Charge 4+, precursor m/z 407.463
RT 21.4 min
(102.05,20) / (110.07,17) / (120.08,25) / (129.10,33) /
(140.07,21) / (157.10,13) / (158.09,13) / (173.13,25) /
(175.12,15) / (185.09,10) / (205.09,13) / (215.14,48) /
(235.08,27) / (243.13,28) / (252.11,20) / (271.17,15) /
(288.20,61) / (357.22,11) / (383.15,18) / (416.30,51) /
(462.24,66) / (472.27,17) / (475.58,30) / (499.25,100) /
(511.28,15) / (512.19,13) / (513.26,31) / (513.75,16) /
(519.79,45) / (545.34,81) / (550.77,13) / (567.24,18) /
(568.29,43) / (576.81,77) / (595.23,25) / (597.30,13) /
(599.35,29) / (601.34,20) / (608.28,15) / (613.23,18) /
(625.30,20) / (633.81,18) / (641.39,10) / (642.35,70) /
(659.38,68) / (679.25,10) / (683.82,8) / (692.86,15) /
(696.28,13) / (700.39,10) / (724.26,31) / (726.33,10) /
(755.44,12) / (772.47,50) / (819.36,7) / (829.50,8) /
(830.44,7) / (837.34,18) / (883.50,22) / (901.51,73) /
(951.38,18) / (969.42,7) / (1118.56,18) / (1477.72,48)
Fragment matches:
  175.12 y1+ +R
  288.20 y2+ +L
  416.30 y3+ +K
  545.34 y4+ +E
  659.38 y5+ +N
  772.47 y6+ +L
  901.51 y7+ +E
  519.79 y8++ +H
  576.81 y9++ +N
  692.86 y11++ +TM
  462.24 y11+++
  243.13 b2+ +LE
  726.33 b6+
  158.09 y1-NH3+
  271.17 y2-NH3+
  642.35 y5-NH3+
  755.44 y6-NH3+
  883.50 y7-H2O+
  511.28 y8-NH3++
  568.29 y9-NH3++
  633.81 y10-NH3++
  215.14 a2+
  383.15 int(MNH)
  512.19 int(MNHE)
  110.07 Imm-H
Candidate: LETMNHELNEKLR [0.99]
Molecular formula: C68H115N21O23S
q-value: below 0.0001
Observed mass: 1625.823 Da

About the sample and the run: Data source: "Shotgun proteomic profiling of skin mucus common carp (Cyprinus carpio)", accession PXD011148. The material is from Cyprinus carpio. Proteolytic enzyme: trypsin. Run on TripleTOF 5600.